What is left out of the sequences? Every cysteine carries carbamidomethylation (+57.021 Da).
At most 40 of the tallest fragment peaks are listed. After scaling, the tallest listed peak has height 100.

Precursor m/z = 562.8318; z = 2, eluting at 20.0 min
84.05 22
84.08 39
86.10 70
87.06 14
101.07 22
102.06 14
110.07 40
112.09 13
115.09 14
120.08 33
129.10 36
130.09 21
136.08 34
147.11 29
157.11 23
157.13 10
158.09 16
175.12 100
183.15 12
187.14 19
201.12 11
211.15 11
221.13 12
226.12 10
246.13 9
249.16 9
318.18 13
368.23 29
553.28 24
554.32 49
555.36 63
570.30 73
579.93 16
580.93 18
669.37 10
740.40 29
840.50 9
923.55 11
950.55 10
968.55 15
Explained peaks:
- y1, 175.12
- y5, 555.36
- y8, 840.50
- y9, 968.55
- b5, 570.30
- b6, 669.37
- b7, 740.40
- b9, 950.55
- y1-H2O, 157.11
- y1-NH3, 158.09
- y3-NH3, 368.23
- b5-NH3, 553.28
- prec-NH3++, 554.32
- internal-PL-CO, 183.15
- internal-PL, 211.15
- imm. Q-NH3, 84.05
- imm. L/I, 86.10
- imm. Q, 101.07
- imm. R-NH3, 112.09
Matches:
1. RQAVDVAPLR [0.99]
Formula: C48H85N17O14
Calculated monoisotopic mass: 1123.6462 Da
Precursor error: +2.5 ppm
Matched intensity: 59%
Bond coverage: 6 of 9
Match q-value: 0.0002
Measured neutral mass: 1123.649 Da
Order taken from the database: A3-D5, P8-L9

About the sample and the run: Digestion enzyme: trypsin. MS2 fragmentation method: HCD.